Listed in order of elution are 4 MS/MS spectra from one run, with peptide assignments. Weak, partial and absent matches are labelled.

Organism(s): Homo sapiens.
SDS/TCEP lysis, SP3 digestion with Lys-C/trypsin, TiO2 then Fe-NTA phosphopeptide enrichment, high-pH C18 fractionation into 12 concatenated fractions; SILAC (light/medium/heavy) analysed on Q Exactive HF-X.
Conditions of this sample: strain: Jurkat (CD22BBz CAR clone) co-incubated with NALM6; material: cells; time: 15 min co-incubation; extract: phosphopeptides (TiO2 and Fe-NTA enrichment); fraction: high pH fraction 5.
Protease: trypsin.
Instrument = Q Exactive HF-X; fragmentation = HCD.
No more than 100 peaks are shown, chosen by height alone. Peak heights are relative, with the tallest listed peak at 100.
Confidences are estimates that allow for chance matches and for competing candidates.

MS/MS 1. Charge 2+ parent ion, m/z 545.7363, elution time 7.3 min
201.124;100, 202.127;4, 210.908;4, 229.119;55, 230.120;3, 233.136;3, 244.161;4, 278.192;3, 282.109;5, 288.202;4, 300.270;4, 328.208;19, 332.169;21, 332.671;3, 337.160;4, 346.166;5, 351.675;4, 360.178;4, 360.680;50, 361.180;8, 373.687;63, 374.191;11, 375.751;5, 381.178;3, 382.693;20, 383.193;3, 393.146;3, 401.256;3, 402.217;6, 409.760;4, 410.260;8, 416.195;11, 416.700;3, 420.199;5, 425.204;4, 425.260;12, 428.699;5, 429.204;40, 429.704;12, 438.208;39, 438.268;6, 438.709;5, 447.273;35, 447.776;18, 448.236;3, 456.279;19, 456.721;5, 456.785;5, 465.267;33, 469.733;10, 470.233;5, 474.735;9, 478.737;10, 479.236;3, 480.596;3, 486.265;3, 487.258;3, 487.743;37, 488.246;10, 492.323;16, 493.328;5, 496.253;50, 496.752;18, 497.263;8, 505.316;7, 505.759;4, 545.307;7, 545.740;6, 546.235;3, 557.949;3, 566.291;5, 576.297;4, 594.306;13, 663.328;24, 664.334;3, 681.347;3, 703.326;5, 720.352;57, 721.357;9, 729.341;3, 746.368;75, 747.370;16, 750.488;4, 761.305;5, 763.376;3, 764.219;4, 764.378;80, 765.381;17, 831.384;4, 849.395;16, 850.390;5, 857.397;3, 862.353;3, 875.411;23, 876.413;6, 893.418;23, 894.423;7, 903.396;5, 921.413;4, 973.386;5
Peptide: VETS(ph)EHFR(+6)
Confidence: 0.99
Ions assigned:
201.124 a2
202.127 a2 M+1
229.119 b2
230.120 b2 M+1
328.208 y2
332.169 y5-H3PO4^2
332.671 y5-H3PO4^2 M+1
382.693 y6-H3PO4^2
383.193 y6-H3PO4^2 M+1
448.236 y3-NH3
465.267 y3
545.740 p^2
576.297 y4-H2O
594.306 y4
663.328 y5-H3PO4
664.334 y5-H3PO4 M+1
761.305 y5
764.378 y6-H3PO4
765.381 y6-H3PO4 M+1
862.353 y6
893.418 y7-H3PO4
894.423 y7-H3PO4 M+1
973.386 y7-H2O

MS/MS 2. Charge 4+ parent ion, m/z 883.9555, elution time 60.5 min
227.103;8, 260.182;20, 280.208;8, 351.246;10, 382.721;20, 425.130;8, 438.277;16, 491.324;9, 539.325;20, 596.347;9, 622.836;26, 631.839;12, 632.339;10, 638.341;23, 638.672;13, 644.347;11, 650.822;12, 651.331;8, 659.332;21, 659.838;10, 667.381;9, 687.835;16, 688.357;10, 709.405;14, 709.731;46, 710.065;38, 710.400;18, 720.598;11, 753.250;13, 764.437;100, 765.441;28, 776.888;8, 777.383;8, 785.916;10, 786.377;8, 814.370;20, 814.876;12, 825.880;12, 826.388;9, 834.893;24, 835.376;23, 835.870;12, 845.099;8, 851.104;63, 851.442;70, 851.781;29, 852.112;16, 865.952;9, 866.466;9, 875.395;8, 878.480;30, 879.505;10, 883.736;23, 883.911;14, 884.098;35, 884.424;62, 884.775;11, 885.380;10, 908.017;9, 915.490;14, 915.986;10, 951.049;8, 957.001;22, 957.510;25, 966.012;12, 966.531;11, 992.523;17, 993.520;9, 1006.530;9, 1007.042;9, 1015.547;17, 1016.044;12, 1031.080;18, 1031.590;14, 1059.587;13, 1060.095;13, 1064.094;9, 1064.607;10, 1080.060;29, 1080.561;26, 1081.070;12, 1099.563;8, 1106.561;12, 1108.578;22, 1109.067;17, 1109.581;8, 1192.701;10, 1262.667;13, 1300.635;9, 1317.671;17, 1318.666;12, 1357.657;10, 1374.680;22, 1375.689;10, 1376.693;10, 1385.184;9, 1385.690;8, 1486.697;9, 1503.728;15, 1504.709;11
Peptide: R(+6)PR(+6)S(ph)PGSNSK(+4)VPEIEVTVEGPNNNNPQTSAVR(+6)
Confidence: 0.75
Other contenders: R(+6)PR(+6)SPGSNS(ph)K(+4)VPEIEVTVEGPNNNNPQTSAVR(+6) (confidence 0.15); R(+6)PR(+6)SPGS(ph)NSK(+4)VPEIEVTVEGPNNNNPQTSAVR(+6) (confidence 0.10)
The fragments leave the site open.
Ions assigned for the first candidate:
227.103 PE internal
260.182 b2
280.208 y2
351.246 y3
382.721 y7^2
438.277 y4
491.324 b4-H3PO4
539.325 y5
622.836 b11-H2O^2
631.839 b11^2
632.339 b11^2 M+1
644.347 b17^3
650.822 y12-NH3^2
659.332 y12^2
659.838 y12^2 M+1
667.381 y6
687.835 y13^2
764.437 y7
765.441 y7 M+1
865.952 b15^2
878.480 y8
915.490 b16^2
915.986 b16^2 M+1
957.001 b17-H2O^2
957.510 b17-H2O^2 M+1
966.012 b17^2
992.523 y9
993.520 y9 M+1
1006.530 b18-H2O^2
1015.547 b18^2
1016.044 b18^2 M+1
1031.080 b19-H3PO4^2
1031.590 b19-H3PO4^2 M+1
1059.587 b20-H3PO4^2
1060.095 b20-H3PO4^2 M+1
1080.060 b19^2
1080.561 b19^2 M+1
1081.070 b19^2 M+2
1099.563 b20-H2O^2
1106.561 y10
1108.578 b20^2
1262.667 b11
1300.635 y12-NH3
1317.671 y12
1318.666 y12 M+1
1357.657 y13-NH3
1374.680 y13
1375.689 y13 M+1
1376.693 y13 M+2
1385.184 b25^2
1385.690 b25^2 M+1
1486.697 y14-NH3
1503.728 y14

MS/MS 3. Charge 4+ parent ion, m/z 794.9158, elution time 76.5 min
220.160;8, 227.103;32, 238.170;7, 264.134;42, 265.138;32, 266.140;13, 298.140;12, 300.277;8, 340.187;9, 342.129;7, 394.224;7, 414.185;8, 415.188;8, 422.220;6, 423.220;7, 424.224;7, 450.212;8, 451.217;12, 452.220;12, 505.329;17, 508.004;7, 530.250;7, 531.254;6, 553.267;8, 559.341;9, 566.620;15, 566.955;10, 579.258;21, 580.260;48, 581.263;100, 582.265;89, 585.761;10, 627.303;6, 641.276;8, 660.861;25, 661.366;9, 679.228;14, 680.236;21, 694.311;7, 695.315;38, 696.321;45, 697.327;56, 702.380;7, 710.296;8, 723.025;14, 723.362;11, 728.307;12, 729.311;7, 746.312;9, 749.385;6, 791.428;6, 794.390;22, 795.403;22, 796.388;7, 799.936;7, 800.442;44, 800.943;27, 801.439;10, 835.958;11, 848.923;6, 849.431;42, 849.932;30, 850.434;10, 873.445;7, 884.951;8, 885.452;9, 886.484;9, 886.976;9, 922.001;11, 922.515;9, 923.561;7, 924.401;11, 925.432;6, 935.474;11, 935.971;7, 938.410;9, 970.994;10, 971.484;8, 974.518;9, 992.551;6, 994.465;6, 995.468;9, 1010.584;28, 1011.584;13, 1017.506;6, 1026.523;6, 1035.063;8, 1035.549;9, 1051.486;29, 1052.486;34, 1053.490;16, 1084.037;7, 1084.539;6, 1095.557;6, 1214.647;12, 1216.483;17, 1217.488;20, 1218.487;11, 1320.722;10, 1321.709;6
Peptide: SK(+4)PELPPGLSPEATAPVT(ph)PSR(+6)PEGGEPGLSK(+4)
Confidence: 0.90
Ions assigned:
220.160 b2
238.170 y2
298.140 PEA internal
340.187 PEL internal
505.329 y5
559.341 b5
566.620 y16^3
566.955 y16^3 M+1
660.861 y13^2
661.366 y13^2 M+1
702.380 y14-H3PO4^2
723.025 y21^3
723.362 y21^3 M+1
800.442 y16-H3PO4^2
800.943 y16-H3PO4^2 M+1
801.439 y16-H3PO4^2 M+2
835.958 y17-H3PO4^2
849.431 y16^2
849.932 y16^2 M+1
850.434 y16^2 M+2
873.445 y26^3
884.951 y17^2
885.452 y17^2 M+1
886.484 y18-H3PO4^2
922.001 y19-H3PO4^2
923.561 b9
935.474 y18^2
935.971 y18^2 M+1
970.994 y19^2
974.518 y10
1010.584 b10
1011.584 b10 M+1
1026.523 y20-H2O^2
1035.063 y21-H3PO4^2
1084.037 y21^2
1084.539 y21^2 M+1
1320.722 y13

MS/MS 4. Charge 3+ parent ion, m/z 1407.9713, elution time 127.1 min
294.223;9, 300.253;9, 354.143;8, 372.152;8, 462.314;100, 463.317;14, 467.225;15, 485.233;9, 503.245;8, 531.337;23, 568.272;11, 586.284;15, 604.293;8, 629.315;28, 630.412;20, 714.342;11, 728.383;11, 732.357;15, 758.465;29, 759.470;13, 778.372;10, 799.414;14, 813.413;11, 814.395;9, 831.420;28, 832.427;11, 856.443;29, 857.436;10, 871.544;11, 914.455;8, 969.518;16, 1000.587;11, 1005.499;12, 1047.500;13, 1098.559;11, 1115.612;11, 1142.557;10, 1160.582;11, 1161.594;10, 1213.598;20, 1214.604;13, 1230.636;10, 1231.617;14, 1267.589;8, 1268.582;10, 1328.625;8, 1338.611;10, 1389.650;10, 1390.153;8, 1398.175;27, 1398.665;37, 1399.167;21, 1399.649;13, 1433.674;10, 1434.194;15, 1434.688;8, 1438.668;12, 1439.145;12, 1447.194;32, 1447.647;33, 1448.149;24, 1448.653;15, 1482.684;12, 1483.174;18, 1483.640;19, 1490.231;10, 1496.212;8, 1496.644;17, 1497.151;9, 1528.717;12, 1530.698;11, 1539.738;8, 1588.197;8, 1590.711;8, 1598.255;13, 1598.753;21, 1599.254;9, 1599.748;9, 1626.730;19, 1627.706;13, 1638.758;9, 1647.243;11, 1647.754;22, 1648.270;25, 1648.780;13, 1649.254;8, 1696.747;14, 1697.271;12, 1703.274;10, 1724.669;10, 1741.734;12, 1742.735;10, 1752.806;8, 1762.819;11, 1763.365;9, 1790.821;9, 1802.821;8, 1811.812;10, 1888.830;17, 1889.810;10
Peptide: AGSSSLTQVTDLAPSLHDLDNIFDNS(ph)DDDELGAVS(ph)PALR(+6)
Confidence: 0.98
Ions assigned:
294.223 y2
372.152 b5-H2O
462.314 y4
463.317 y4 M+1
485.233 b6-H2O
503.245 b6
531.337 y5-H3PO4
586.284 b7-H2O
604.293 b7
629.315 y5
630.412 y6-H3PO4
714.342 b8-H2O
728.383 y6
732.357 b8
758.465 y8-H3PO4
759.470 y8-H3PO4 M+1
799.414 y7
813.413 b9-H2O
814.395 b9-NH3
831.420 b9
832.427 b9 M+1
856.443 y8
871.544 y9-H3PO4
914.455 b10-H2O
969.518 y9
1000.587 y10-H3PO4
1047.500 b11
1098.559 y10
1115.612 y11-H3PO4
1142.557 b12-H2O
1160.582 b12
1161.594 b12 M+1
1213.598 y11
1214.604 y11 M+1
1230.636 y12-H3PO4
1231.617 b13
1328.625 y12
1439.145 b27-NH3^2
1447.647 b27^2
1448.149 b27^2 M+1
1448.653 b27^2 M+2
1482.684 y27-H3PO4^2
1483.174 y27-H3PO4^2 M+1
1496.644 b28-NH3^2
1497.151 b28-NH3^2 M+1
1588.197 y28^2
1626.730 y15-H3PO4
1647.243 y30-H3PO4^2
1647.754 y30-H3PO4^2 M+1
1724.669 y15
1741.734 y16-H3PO4
1742.735 y16-H3PO4 M+1
1888.830 y17-H3PO4